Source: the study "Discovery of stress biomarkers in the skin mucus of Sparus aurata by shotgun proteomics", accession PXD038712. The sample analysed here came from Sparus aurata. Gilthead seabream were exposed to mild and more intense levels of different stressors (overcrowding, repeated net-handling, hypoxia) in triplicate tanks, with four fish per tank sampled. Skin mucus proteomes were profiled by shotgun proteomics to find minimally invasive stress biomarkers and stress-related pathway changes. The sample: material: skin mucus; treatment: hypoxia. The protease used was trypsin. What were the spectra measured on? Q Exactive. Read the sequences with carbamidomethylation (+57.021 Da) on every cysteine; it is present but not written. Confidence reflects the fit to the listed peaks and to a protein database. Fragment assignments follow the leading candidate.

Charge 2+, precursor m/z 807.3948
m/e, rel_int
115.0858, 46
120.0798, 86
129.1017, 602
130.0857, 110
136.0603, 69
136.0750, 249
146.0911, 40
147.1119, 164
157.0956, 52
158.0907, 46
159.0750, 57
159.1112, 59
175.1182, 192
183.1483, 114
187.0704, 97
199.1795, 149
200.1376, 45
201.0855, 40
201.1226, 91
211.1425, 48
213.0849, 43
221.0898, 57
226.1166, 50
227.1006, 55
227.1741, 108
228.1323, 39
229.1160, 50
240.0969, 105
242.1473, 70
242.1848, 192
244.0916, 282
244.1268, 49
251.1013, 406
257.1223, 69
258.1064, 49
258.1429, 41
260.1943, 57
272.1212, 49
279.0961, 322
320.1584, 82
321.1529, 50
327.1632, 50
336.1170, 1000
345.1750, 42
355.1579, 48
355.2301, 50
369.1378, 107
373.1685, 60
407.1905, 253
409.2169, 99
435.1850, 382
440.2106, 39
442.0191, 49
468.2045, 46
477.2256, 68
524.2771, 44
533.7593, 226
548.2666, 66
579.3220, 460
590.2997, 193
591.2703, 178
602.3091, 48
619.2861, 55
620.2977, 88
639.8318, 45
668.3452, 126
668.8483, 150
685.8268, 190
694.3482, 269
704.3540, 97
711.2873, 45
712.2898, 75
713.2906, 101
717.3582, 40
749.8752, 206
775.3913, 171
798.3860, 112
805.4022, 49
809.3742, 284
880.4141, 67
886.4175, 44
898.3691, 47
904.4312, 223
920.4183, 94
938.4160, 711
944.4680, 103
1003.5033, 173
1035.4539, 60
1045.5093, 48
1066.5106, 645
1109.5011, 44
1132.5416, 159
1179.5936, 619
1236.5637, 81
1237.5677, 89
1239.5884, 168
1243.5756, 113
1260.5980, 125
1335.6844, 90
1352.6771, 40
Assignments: 175.1182 = y(1) +R | 409.2169 = y(3) +AY | 579.3220 = y(5) +GI | 694.3482 = y(6) +D | 809.3742 = y(7) +D | 938.4160 = y(8) +E | 1066.5106 = y(9) +K | 533.7593 = y(9)²⁺ | 1179.5936 = y(10) +L | 590.2997 = y(10)²⁺ | 639.8318 = y(11)²⁺ +V | 1335.6844 = y(12) +G | 668.3452 = y(12)²⁺ | 749.8752 = y(13)²⁺ +Y | 279.0961 = b(2) +DY | 336.1170 = b(3) +G | 435.1850 = b(4) +V | 548.2666 = b(5) +L | 805.4022 = b(7) +KE | 1035.4539 = b(9) +DD | 158.0907 = y(1)-NH3 | 321.1529 = y(2)-NH3 | 251.1013 = a(2) | 407.1905 = a(4) | 798.3860 = parent-H2O²⁺ | 129.1017 = int(GV-CO) | 157.0956 = int(GV) | 221.0898 = int(YG) | 242.1473 = int(GIA) | 242.1848 = int(LK) | 258.1429 = int(KE) | 320.1584 = int(YGV) | 355.1579 = int(KED-H2O) | 373.1685 = int(KED) | 136.0750 = imm Y | 668.8483 = y(12)²⁺ isotope
Top hit: DYGVLKEDDGIAYR (0.99)
Modified residues: none
Calculated monoisotopic mass: 1612.7733 Da
Bonds covered: 11 of 13
Residues the ladder does not order: G10-I11, A12-Y13
Likely interfering peptide: LLQQEVEAINGSADK/2 at m/z 807.92, with 147.1119 = y(1) | 227.1741 = b(2) | 355.2301 = b(3) | 477.2256 = y(5) | 591.2703 = y(6) | 704.3540 = y(7) | 775.3913 = y(8) | 904.4312 = y(9) | 1003.5033 = y(10) | 1132.5416 = y(11) | 1260.5980 = y(12)